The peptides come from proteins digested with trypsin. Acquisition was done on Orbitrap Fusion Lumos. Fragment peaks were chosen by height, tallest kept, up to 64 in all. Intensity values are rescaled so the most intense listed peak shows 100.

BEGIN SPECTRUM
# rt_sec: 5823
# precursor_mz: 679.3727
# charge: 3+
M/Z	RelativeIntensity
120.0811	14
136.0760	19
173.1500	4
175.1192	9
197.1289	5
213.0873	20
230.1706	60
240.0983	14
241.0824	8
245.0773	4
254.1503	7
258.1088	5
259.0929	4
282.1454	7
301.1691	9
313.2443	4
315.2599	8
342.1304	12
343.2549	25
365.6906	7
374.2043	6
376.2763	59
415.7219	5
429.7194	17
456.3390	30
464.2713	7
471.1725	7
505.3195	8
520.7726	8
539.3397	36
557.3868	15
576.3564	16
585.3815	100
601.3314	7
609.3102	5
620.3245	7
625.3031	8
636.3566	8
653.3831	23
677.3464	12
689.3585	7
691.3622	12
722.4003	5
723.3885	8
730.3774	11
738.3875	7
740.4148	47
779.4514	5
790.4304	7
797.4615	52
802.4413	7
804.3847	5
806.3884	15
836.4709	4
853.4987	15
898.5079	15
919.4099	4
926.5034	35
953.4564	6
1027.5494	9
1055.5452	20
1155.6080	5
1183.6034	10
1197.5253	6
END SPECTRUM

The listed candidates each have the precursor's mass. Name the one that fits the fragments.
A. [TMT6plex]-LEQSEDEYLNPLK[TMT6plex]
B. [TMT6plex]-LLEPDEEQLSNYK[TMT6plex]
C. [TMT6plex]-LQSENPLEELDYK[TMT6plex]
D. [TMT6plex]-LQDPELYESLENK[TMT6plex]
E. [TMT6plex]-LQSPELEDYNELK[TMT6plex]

Option: B; peptide: [TMT6plex]-LLEPDEEQLSNYK[TMT6plex]. Match counts for b and y ions: 2 for A, 13 for B, 3 for C, 3 for D and 3 for E.

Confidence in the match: firm
Ions assigned: 585.3815 b3, 230.1706 intact tag, 376.2763 y1, 797.4615 b5, 740.4148 y4, 539.3397 y2, 926.5034 b6, 456.3390 b2, 343.2549 b1, 653.3831 y3, 1055.5452 b7, 213.0873 int(PD), 136.0760 imm(Y), 853.4987 y5, 557.3868 a3, 898.5079 a6, 240.0983 int(EQ-H2O), 342.1304 int(EPD), 1183.6034 b8, 1027.5494 a7, 636.3566 y3-NH3, 241.0824 int(EE-H2O), 723.3885 y4-NH3, 315.2599 a1, 620.3245 y8^2+, 471.1725 int(EPDE), 779.4514 b5-H2O, 722.4003 y4-H2O, 1155.6080 a8, 258.1088 int(EQ), 245.0773 int(DE), 259.0929 int(EE), 836.4709 y5-NH3